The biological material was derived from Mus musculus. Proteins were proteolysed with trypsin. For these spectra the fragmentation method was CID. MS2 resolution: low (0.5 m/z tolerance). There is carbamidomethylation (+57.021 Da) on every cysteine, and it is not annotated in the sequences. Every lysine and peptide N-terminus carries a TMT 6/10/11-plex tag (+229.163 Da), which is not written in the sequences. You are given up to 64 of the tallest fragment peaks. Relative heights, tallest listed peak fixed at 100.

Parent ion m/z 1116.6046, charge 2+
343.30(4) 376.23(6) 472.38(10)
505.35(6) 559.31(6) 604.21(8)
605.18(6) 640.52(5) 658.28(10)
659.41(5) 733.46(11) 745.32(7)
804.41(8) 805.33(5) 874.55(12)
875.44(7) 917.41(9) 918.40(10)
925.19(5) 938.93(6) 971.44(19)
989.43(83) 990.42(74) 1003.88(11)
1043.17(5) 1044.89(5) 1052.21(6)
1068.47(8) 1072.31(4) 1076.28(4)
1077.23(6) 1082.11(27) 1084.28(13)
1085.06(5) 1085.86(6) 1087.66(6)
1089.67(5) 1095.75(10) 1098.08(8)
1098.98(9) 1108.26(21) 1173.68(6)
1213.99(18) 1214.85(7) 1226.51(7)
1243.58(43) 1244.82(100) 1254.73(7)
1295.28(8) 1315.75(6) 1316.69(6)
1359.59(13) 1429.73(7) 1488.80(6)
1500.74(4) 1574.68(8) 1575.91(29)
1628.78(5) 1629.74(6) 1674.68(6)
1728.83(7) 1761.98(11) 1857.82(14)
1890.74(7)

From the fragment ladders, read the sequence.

The precursor has m/z 1116.6046 and charge 2+, which gives a neutral mass of 2231.195 Da.

y series, reading in from the C-terminus, initial value water plus a proton (19.018):
y1 376.23: +357.21 = K(+229.16)
y2 505.35: +129.12 = E
y3 604.21: +98.86 = V
y4 733.46: +129.25 = E
y5 804.41: +70.95 = A
y6 917.41: +113.00 = L/I
y 1243.58: +326.17 = a mass that would fit Y + Y
y 1574.68: +331.10 = residues left unassigned
From the last y ion to the whole peptide (MH+): 657.52 = a gap that could be A + K(+229.16), after taking off the terminal +229.16

b series | from N-terminus | start H+ (1.007):
b1 343.30: +342.29 = L/I with the terminal +229.16
b2 472.38: +129.08 = E
b3 559.31: +86.93 = S
b4 658.28: +98.97 = V
b5 745.32: +87.04 = S
b6 874.55: +129.23 = E
b7 989.43: +114.88 = D
b 1315.75: +326.32 = a mass that would fit Y + Y
b 1628.78: +313.03 = residues left unassigned
Between the last b ion and the whole peptide (MH+ - H2O): 585.41 = residues left unassigned

From these steps alone: LESVSED<326.32>LAEVEK. Leu and Ile weigh the same, so both are written L.

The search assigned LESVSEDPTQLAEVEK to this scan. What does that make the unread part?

326.32: PTQ, 326.159 by calculation
Peptide mass: 2231.194 Da (calculated).

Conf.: 99%
Labelled peaks:
376.23 y1
505.35 y2
604.21 y3
733.46 y4
804.41 y5
917.41 y6
1243.58 y9
1574.68 y12
343.30 b1
472.38 b2
559.31 b3
658.28 b4
745.32 b5
874.55 b6
989.43 b7
1315.75 b10
1628.78 b13
1226.51 y9-NH3
640.52 b4-H2O
971.44 b7-H2O
1068.47 b8-H2O
659.41 b4+i
805.33 y5+i
875.44 b6+i
1316.69 b10+i
1629.74 b13+i